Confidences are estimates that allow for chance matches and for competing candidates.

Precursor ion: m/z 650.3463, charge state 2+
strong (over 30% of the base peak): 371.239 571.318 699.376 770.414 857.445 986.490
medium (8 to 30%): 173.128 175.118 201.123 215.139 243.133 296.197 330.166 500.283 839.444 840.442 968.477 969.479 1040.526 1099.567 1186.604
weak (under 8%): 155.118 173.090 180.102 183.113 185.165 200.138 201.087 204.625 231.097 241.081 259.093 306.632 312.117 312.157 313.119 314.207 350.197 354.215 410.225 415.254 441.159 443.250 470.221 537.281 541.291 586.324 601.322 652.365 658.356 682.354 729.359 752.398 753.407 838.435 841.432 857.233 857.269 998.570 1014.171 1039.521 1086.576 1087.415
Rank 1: LSLESAQAEPVR
Confidence: 99%
Alternatives: n/a
Modifications: none
Mass error: -3.8 ppm
Share of listed intensity explained: 78%
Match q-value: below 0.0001
Measured neutral mass: 1298.678 Da
Order not shown by the fragments: P10-V11
Fragment annotation: 857.445 -> y8, 986.490 -> y9, 699.376 -> y6, 571.318 -> y5, 770.414 -> y7, 371.239 -> y3, 296.197 -> b3-H2O, 201.123 -> b2, 1099.567 -> y10, 500.283 -> y4, 173.128 -> a2, 330.166 -> int SLE, 1186.604 -> y11, 175.118 -> y1, 243.133 -> int LE, 969.479 -> y9-H2O 13C, 215.139 -> int LE-CO, 968.477 -> y9-H2O, 201.087 -> int AE, 415.254 -> a4, 354.215 -> y3-NH3, 314.207 -> b3, 443.250 -> b4, 312.157 -> int SLE-H2O, 682.354 -> y6-NH3, 752.398 -> y7-H2O, 183.113 -> b2-H2O, 601.322 -> b6, 173.090 -> int AE-CO

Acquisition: This sample is of Cricetulus griseus origin. Conditions of this sample: strain: CHO-K1 (monoclonal antibody producing); material: cells; medium: SFM-II; treatment: temperature shift to 31 °C. The protein sample was treated with trypsin for digestion. The spectra come from Orbitrap Eclipse, and fragmentation was by HCD.